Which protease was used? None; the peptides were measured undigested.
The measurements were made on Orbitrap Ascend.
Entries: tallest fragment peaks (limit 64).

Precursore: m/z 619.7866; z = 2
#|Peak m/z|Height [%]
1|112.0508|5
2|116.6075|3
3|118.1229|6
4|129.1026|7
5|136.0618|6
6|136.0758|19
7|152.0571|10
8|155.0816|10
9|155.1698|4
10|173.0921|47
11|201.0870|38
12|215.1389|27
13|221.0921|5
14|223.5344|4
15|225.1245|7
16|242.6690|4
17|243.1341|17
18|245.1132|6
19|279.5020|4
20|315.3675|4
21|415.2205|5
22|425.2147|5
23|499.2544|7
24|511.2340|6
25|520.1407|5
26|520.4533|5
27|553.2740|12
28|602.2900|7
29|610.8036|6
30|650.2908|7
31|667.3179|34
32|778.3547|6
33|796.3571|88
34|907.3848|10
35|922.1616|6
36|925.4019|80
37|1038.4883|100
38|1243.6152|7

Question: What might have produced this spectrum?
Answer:
* AELEENQRSY: very high

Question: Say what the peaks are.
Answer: 136.08 -> Y immonium; 173.09 -> a_2+; 201.09 -> b_2+; 215.14 -> int(EL-CO); 225.12 -> int(EL-H2O); 243.13 -> int(EL); 425.21 -> y_3+; 511.23 -> y_8-NH3++; 553.27 -> y_4+; 650.29 -> y_5-NH3+; 667.32 -> y_5+; 778.35 -> y_6-H2O+; 796.36 -> y_6+; 907.38 -> y_7-H2O+; 925.40 -> y_7+; 1038.49 -> y_8+

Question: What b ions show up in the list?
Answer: b2.

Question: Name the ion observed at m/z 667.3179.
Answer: That peak, m/z 667.3179, is y_5+: the last 5 residues (NQRSY), charge 1+.

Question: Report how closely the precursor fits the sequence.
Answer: By calculation the m/z is 619.7860, which means an error of +0.9 ppm.

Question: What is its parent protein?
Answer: Transcriptional regulator ATRX (ATRX, P46100), residues 1410 to 1419.